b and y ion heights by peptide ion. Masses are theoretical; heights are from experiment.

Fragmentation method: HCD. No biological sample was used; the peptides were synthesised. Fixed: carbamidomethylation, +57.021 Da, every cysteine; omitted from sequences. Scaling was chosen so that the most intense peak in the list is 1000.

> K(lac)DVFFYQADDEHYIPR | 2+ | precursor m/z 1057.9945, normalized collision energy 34
(175.119 250) y1
(272.172 647) y2
(316.150 885) b2
(385.256 202) y3
(415.219 1000) b3
(548.319 164) y4
(562.287 176) b4
(685.378 231) y5
(709.356 80) b5
(814.421 479) y6
(929.448 349) y7
(1044.474 295) y8
(1115.512 516) y9
(1243.570 381) y10
(1406.634 725) y11
(1553.702 591) y12
(1700.770 263) y13

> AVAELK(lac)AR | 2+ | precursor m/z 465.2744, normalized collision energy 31
(171.113 526) b2
(175.119 83) y1
(242.150 110) b3
(246.156 101) y2
(280.182 44) y4^2+
(344.703 5) y5^2+
(371.193 41) b4
(380.222 19) y6^2+
(429.756 4) y7^2+
(446.272 201) y3
(484.277 5) b5
(559.356 363) y4
(684.393 5) b6
(688.399 296) y5
(755.430 2) b7
(759.436 1000) y6
(858.504 19) y7

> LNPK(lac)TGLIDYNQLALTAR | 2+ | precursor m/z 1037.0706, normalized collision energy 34
(175.119 83) y1
(228.134 171) b2
(246.156 52) y2
(347.204 193) y3
(460.288 67) y4
(531.325 191) y5
(644.409 65) y6
(772.468 62) y7
(796.456 59) b7
(886.510 221) y8
(914.496 116) b16^2+
(923.507 217) y16^2+
(1049.574 599) y9
(1164.601 826) y10
(1277.685 609) y11
(1390.769 190) y12
(1447.790 753) y13
(1548.838 1000) y14
(1846.007 127) y16

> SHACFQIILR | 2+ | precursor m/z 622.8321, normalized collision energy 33
(175.119 125) y1
(225.098 722) b2
(288.203 36) y2
(296.135 208) b3
(366.150 4) b6^2+
(401.287 43) y3
(456.166 35) b4
(514.371 43) y4
(579.316 147) y9^2+
(603.234 11) b5
(642.430 72) y5
(731.293 37) b6
(789.498 149) y6
(844.377 34) b7
(949.529 446) y7
(957.461 18) b8
(1020.566 1000) y8
(1157.625 5) y9

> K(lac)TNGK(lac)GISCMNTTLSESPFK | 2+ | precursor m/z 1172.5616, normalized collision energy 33
(147.113 207) y1
(294.181 272) y2
(302.171 594) b2
(391.234 940) y3
(416.214 292) b3
(473.235 624) b4
(478.266 954) y4
(607.309 221) y5
(673.352 179) b5
(694.341 1000) y6
(730.373 98) b6
(807.425 472) y7
(843.457 90) b7
(908.472 367) y8
(1009.520 328) y9
(1123.563 393) y10
(1254.604 360) y11
(1671.772 187) y15

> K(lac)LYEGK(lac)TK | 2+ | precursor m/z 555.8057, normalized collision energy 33
(147.113 43) y1
(248.160 94) y2
(253.153 2) y4^2+
(314.207 164) b2
(399.206 4) y6^2+
(448.277 42) y3
(455.748 2) y7^2+
(477.271 91) b3
(505.298 271) y4
(606.313 7) b4
(634.341 221) y5
(663.335 12) b5
(797.404 1000) y6
(863.451 3) b6
(910.488 275) y7

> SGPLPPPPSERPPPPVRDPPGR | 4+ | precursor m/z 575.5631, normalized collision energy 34
(145.061 16) b2
(175.119 47) y1
(242.114 455) b3
(355.198 55) b4
(426.246 646) y4
(452.250 13) b5
(541.273 7) y5
(551.966 43) y15^3+
(584.316 323) y16^3+
(592.830 39) y11^2+
(616.667 559) y17^3+
(646.356 25) b7
(649.018 1000) y18^3+
(655.349 21) b13^2+
(670.881 10) y12^2+
(686.713 34) y19^3+
(703.875 9) b14^2+
(752.401 21) b15^2+
(827.445 23) y15^2+
(875.971 160) y16^2+
(924.497 59) y17^2+
(1184.653 9) y11
(1309.690 10) b13

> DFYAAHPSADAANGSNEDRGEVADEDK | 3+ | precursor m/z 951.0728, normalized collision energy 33
(147.113 268) y1
(262.140 365) y2
(263.103 287) b2
(391.182 129) y3
(426.166 453) b3
(497.203 463) b4
(506.209 158) y4
(509.744 76) y9^2+
(568.240 295) b5
(577.246 122) y5
(676.315 103) y6
(705.299 387) b6
(862.379 70) y8
(888.885 182) y17^2+
(889.384 175) b8
(981.917 70) y19^2+
(1018.480 79) y9
(1025.433 150) y20^2+
(1073.960 1000) y21^2+
(1075.448 80) b10
(1088.452 55) b21^2+
(1133.507 141) y10
(1142.489 74) y22^2+
(1173.505 49) b23^2+
(1178.008 68) y23^2+
(1217.522 52) b12
(1231.018 130) b24^2+
(1376.592 51) y12
(1463.625 62) y13
(1520.646 112) y14
(1634.689 118) y15
(1705.726 52) y16
(1776.763 75) y17

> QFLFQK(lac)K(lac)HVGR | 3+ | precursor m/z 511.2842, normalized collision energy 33
(175.119 279) y1
(232.140 649) y2
(234.638 171) y4^2+
(276.134 247) b2
(331.209 548) y3
(334.696 130) y5^2+
(389.218 86) b3
(434.754 432) y6^2+
(468.268 1000) y4
(498.783 231) y7^2+
(572.317 820) y8^2+
(628.859 320) y9^2+
(668.384 738) y5
(702.393 38) y10^2+
(864.461 79) b6
(868.500 647) y6
(996.559 248) y7
(1143.627 60) y8

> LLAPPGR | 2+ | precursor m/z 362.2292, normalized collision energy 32
(175.119 48) y1
(213.627 237) y4^2+
(227.175 432) b2
(232.140 9) y2
(249.145 49) y5^2+
(298.213 37) b3
(305.687 1) y6^2+
(329.193 146) y3
(395.265 1) b4
(426.246 551) y4
(497.283 1000) y5
(610.367 145) y6